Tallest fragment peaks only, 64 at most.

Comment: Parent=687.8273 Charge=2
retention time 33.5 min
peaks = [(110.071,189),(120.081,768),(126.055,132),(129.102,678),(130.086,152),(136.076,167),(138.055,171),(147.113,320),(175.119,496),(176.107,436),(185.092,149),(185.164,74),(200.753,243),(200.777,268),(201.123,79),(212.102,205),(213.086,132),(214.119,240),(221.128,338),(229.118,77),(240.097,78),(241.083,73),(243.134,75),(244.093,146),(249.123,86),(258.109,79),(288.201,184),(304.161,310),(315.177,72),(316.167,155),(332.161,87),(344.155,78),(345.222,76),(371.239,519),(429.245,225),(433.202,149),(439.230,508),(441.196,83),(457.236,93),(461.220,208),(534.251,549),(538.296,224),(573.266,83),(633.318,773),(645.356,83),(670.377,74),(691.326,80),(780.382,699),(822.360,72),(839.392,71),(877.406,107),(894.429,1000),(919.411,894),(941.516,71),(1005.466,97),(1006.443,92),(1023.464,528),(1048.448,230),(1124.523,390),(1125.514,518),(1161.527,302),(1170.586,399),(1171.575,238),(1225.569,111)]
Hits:
#1 NVIEPMAC(cam)DGLR, 99%
Mods: carbamidomethylation on C8 | Theoretical neutral mass: 1373.6432 Da | Matched intensity: 16% | Bonds covered: 8 of 11 | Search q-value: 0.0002 | Neutral mass: 1373.640 Da
Fragment annotation:
y1: 175.119
y2: 288.201
y3: 345.222
y6: 691.326
y7: 822.360
y8: 919.411
y9: 1048.448
y10: 1161.527
b2: 214.119
Probable second peptide in the scan: FTTENFVTEER (2+, m/z 686.82): b2 249.123, y2 304.161, y3 433.202, y4 534.251, y5 633.318, b7 839.392, y7 894.429, y9 1124.523, y10 1225.569

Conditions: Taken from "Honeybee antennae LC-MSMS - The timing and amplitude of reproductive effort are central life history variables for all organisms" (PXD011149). Material from Apis mellifera was analysed. Proteins were digested with trypsin. Acquired on Q Exactive.